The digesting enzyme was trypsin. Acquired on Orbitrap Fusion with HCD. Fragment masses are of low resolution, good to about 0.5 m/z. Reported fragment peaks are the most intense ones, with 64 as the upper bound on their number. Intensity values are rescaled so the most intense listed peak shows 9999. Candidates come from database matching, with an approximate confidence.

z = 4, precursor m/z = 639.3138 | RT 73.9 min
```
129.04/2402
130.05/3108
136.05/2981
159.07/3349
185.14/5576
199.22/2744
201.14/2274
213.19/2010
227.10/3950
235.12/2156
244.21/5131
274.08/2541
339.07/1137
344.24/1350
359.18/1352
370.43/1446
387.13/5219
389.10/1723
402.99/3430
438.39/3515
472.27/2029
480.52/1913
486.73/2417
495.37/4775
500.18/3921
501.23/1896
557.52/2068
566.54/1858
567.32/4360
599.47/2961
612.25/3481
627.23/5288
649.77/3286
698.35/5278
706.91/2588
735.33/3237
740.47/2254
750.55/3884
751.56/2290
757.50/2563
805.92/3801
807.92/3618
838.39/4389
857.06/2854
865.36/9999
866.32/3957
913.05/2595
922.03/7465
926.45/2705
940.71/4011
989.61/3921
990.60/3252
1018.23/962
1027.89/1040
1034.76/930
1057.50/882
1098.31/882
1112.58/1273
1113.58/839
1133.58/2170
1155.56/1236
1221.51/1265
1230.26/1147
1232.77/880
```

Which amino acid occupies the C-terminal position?
Arginine, written R.

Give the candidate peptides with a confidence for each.
SGEIIIVLDDSDANWWKGENHR, secure

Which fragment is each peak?
y5 (612.25); y6 (740.47); y7 (926.45); y8 (1112.58); y11++ (706.91); y12++ (750.55); y13++ (807.92); y14++ (865.36); y15++ (922.03); y17++ (1027.89); b3 (274.08); b4 (387.13); b5 (500.18); b9 (940.71); y15-H2O++ (913.05); b15-H2O++ (805.92); a4 (359.18); a5 (472.27); imm. W (159.07); y8 13C (1113.58)